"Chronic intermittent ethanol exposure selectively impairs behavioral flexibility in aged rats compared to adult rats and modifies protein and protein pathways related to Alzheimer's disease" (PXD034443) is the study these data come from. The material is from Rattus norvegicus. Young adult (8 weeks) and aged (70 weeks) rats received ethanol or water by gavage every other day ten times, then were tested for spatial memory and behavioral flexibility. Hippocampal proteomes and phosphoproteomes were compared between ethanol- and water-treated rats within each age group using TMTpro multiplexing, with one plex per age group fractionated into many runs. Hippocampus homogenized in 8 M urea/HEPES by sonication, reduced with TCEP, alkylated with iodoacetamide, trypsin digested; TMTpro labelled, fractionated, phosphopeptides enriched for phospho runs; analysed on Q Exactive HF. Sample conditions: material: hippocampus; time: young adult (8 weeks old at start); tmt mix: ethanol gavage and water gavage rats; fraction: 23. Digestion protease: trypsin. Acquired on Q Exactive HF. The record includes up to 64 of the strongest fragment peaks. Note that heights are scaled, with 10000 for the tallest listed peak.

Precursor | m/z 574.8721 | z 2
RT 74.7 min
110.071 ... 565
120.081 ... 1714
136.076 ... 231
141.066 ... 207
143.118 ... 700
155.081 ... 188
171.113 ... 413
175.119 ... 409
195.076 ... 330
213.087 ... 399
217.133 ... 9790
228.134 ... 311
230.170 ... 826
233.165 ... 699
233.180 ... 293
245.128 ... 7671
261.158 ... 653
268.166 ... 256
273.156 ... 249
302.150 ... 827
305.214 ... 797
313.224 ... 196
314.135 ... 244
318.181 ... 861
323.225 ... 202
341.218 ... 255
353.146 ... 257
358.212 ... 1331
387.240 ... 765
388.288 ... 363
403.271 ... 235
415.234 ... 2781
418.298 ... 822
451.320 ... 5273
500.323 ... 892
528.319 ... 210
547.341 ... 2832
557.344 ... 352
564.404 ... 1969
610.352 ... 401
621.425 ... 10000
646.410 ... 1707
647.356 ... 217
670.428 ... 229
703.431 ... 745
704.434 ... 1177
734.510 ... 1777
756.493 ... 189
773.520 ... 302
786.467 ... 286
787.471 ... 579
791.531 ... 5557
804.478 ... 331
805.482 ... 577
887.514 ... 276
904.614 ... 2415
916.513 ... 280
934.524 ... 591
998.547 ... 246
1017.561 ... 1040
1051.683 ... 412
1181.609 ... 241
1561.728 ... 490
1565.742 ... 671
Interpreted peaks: imm(F) at 120.081, b2 at 155.081, b3 at 302.150, cleaved tag at 305.214, int. PFL at 358.212, a4 at 387.240, b4 at 415.234, y1 at 451.320, a5 at 500.323, b5 at 528.319, y2 at 564.404, y3 at 621.425, y4 at 734.510
Top hit: GPFLLGIK(tmtpro) (confidence 0.98)
Modifications: a TMTpro tag on K8
Theoretical neutral mass: 1147.7290 Da
Intensity explained: 37%
Cleavages seen: 6 of 7
Protein match: Cytoplasmic aconitate hydratase (Aco1, Q63270)
Taxon: Rattus norvegicus
Measured neutral mass: 1147.730 Da
Residues whose order the peaks leave open: G1-P2